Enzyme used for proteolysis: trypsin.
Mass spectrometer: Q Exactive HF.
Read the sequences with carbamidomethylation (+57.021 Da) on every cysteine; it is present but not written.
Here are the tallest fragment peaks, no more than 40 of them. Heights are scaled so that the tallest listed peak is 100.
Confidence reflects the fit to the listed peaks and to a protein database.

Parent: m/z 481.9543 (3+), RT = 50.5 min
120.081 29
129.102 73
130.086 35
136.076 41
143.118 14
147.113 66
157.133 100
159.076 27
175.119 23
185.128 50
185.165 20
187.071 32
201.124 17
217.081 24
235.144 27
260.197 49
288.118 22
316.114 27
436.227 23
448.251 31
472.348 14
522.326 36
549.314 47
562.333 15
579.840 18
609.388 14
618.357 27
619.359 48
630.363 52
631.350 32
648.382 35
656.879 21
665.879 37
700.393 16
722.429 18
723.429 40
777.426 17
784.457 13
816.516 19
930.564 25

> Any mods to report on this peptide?
No.

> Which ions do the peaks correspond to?
129.102,y1-H2O
130.086,y1-NH3
147.113,y1
157.133,a2
185.128,b2
217.081,internal-TD
260.197,y2
288.118,internal-ATD
472.348,y4
522.326,y9²⁺
579.840,y10²⁺
630.363,y11²⁺
656.879,y12-H2O²⁺
665.879,y12²⁺
816.516,y7
930.564,y8

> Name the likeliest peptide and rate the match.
{"LATDLNTKDIVLK": "99%"}
Probable co-eluting peptide: DAEVLFNR (2+, m/z 482.25): y1 175.119, b2 187.071, b3 316.114, y3 436.227, y4 549.314, y5 648.382, y6 777.426